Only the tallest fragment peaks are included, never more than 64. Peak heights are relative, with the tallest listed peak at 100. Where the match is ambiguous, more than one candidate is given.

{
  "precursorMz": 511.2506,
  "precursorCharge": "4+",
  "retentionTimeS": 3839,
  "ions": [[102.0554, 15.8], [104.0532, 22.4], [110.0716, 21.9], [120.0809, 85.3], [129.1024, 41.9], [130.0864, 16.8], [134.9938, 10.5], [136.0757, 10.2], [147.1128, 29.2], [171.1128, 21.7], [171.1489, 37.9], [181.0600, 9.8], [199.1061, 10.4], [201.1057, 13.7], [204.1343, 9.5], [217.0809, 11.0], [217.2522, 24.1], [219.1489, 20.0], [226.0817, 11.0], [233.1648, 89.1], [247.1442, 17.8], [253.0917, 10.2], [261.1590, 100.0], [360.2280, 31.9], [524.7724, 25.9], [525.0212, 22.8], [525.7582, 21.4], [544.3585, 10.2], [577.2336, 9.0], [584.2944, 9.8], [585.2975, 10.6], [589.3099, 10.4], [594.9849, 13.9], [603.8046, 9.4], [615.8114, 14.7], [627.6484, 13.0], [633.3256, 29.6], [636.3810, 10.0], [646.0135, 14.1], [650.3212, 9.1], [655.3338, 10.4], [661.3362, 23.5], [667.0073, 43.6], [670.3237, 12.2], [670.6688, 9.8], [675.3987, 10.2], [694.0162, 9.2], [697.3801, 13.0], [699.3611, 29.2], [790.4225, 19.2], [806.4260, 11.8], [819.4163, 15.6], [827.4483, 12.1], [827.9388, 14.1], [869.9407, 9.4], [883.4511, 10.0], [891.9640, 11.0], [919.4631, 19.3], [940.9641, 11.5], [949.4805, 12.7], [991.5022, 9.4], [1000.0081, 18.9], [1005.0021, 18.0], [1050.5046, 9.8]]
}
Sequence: ENVDHIQGVMEDMQLRK
Probability: 90%
Modified residues: none; Chemical formula: C84H140N26O29S2; Calculated monoisotopic mass: 2040.9721 Da; Observed mass: 2040.973 Da
Fragment assignments:
  102.0554 a1
  104.0532 Imm-M
  110.0716 Imm-H
  129.1024 y1-H2O
  130.0864 y1-NH3
  147.1128 y1
  226.0817 b2-H2O
  525.7582 y8++
  544.3585 y4
  577.2336 b5-H2O
  603.8046 y10++
  675.3987 y5
  790.4225 y6
  919.4631 y7
  1050.5046 y8

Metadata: Sample source (organism): Mus musculus. Recorded for this sample: strain: C57BL/10J; extract: SDS lysate, MED FASP LysC and trypsin digest. Protease used: trypsin. Measured on Q Exactive HF (HCD).